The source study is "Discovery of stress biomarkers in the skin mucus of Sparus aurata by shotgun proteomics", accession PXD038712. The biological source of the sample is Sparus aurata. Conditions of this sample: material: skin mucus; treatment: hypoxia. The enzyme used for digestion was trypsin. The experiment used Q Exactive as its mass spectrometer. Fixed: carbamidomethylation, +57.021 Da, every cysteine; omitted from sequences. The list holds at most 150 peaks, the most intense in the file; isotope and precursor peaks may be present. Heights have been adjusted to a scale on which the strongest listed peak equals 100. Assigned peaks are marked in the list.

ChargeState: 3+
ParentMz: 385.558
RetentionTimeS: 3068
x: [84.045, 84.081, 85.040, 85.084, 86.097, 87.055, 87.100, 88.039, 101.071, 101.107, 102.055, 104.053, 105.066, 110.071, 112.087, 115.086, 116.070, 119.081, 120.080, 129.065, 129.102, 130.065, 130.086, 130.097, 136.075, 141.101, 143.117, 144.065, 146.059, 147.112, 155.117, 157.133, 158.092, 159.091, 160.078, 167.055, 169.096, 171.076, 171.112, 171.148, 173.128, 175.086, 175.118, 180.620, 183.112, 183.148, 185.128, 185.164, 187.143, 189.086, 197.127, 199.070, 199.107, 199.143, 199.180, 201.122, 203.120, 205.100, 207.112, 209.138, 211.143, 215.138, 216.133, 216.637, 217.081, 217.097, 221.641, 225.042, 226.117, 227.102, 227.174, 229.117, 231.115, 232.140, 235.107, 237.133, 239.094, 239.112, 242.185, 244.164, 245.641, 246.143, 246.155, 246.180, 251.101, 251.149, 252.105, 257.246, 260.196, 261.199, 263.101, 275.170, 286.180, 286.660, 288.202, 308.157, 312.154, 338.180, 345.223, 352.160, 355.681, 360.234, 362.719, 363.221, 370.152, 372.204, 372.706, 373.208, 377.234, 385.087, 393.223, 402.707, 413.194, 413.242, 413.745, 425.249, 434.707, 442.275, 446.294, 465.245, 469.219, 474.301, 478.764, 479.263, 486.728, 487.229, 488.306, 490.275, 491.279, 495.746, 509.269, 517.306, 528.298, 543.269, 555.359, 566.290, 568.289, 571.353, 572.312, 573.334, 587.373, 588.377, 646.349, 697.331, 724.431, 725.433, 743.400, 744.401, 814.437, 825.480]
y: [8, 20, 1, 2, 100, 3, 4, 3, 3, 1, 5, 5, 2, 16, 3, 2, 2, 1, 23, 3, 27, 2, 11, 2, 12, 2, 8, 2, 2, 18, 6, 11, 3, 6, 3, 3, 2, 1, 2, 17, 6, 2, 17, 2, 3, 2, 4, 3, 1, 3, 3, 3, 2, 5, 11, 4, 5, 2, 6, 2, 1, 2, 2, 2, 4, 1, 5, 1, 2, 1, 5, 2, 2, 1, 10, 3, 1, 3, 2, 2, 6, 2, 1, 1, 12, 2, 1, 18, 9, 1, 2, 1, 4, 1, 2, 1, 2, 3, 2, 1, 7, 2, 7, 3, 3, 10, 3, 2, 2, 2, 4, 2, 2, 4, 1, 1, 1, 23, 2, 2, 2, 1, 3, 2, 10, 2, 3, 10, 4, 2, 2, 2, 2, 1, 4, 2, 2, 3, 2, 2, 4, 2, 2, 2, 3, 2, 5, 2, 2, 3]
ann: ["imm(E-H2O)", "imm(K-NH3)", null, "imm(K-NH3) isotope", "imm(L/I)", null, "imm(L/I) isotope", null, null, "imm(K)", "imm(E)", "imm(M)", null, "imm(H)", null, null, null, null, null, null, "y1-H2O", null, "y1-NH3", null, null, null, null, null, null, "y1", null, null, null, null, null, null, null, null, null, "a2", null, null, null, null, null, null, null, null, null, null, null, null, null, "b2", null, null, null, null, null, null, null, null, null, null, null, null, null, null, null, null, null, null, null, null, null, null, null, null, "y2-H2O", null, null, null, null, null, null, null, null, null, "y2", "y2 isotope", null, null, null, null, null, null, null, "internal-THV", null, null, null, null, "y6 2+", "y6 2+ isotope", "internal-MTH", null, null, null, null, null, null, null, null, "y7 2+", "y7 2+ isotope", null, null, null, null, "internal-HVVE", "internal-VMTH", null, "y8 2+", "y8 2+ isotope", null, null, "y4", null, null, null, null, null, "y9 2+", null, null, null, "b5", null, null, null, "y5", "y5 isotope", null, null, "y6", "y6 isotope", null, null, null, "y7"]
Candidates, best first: {"VVMTHVVELK": "very strong"}
Modifications: none; Formula: C52H91N13O14S; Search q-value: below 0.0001; Precursor neutral mass: 1153.652 Da; Order not fixed by the main ion series: V7-E8